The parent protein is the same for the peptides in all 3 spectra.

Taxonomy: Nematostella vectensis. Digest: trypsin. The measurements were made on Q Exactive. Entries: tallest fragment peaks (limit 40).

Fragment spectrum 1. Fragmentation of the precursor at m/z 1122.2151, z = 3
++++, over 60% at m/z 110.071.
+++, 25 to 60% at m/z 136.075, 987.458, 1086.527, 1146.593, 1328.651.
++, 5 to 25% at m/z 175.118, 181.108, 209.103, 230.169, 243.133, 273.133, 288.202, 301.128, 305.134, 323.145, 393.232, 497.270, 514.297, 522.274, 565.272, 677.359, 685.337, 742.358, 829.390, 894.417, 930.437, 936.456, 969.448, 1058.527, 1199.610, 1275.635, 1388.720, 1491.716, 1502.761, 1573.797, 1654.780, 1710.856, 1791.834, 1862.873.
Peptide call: (+229.16)-YEYGSTGVLEYYHANLEPIMQYPELR
Match confidence: 99%
Not ruled out: none
What each peak is: imm H = 110.07; y9 = 1146.59; imm Y = 136.08; b8 = 1086.53; b7 = 987.46; b10 = 1328.65; y2 = 288.20; b9 = 1199.61; b7-H2O = 969.45; y1 = 175.12; whole tag = 230.17; y13 = 1573.80; y12 = 1502.76; b2 = 522.27; y10 = 1275.64; b11 = 1491.72; int. HA = 209.10; y4 = 514.30; int. LE = 243.13; b12 = 1654.78; int. YH = 301.13; b13 = 1791.83; y11 = 1388.72; b1 = 393.23; y7 = 936.46; y14 = 1710.86; b5 = 829.39; b14 = 1862.87; a8 = 1058.53; y5 = 677.36; y4-NH3 = 497.27; b3 = 685.34; b6 = 930.44; b4 = 742.36; int. HAN = 323.15; int. YH-CO = 273.13; int. HA-CO = 181.11

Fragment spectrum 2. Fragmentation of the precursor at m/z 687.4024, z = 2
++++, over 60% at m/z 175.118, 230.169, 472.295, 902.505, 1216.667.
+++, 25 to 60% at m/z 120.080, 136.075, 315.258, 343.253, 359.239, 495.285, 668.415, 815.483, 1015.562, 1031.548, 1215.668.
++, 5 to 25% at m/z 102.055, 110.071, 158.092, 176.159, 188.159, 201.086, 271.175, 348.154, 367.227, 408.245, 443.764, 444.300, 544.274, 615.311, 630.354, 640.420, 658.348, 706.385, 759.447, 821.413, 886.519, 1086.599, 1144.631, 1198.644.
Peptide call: (+229.16)-LEPVFAEAIR
Match confidence: 99%
Not ruled out: none
What each peak is: y8 = 902.51; whole tag = 230.17; y1 = 175.12; b2 = 472.30; b1 = 343.25; b4 = 668.42; y3 = 359.24; a1 = 315.26; y9 = 1031.55; imm F = 120.08; b5 = 815.48; b7 = 1015.56; a2 = 444.30; b8 = 1086.60; b6 = 886.52; y2-NH3 = 271.18; y1-NH3 = 158.09; int. AE = 201.09; imm E = 102.06; y6 = 706.39; int. PVFAEA = 615.31; int. FAE = 348.15; int. PVFAE = 544.27; a4 = 640.42

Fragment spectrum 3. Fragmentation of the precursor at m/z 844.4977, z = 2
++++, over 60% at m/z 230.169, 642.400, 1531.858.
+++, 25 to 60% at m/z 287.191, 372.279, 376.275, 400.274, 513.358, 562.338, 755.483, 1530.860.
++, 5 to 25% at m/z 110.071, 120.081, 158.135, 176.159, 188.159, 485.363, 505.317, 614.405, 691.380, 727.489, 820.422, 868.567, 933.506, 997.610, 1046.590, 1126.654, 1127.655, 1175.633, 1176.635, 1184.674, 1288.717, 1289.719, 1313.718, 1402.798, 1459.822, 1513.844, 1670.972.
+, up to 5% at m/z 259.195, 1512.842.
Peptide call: (+229.16)-GLIELLEEGEK(+229.16)
Match confidence: 99%
Not ruled out: none
What each peak is: whole tag = 230.17; b4 = 642.40; b2 = 400.27; y1 = 376.28; y3 = 562.34; b3 = 513.36; b5 = 755.48; b1 = 287.19; a2 = 372.28; y5 = 820.42; y4 = 691.38; b6 = 868.57; y6 = 933.51; b7 = 997.61; y7 = 1046.59; y8 = 1175.63; a3 = 485.36; b8 = 1126.65; a4 = 614.41; y2 = 505.32; a5 = 727.49; y9 = 1288.72; a1 = 259.20

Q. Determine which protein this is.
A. CYRIA/CYRIB Rac1 binding domain-containing protein (NEMVEDRAFT_v1g242616, A7S3J0).

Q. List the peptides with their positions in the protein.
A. GLIELLEEGEK (367-377), LEPVFAEAIR (622-631), YEYGSTGVLEYYHANLEPIMQYPELR (1125-1150).

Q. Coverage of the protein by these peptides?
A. Coverage by residue: 47 of 1332 (4%).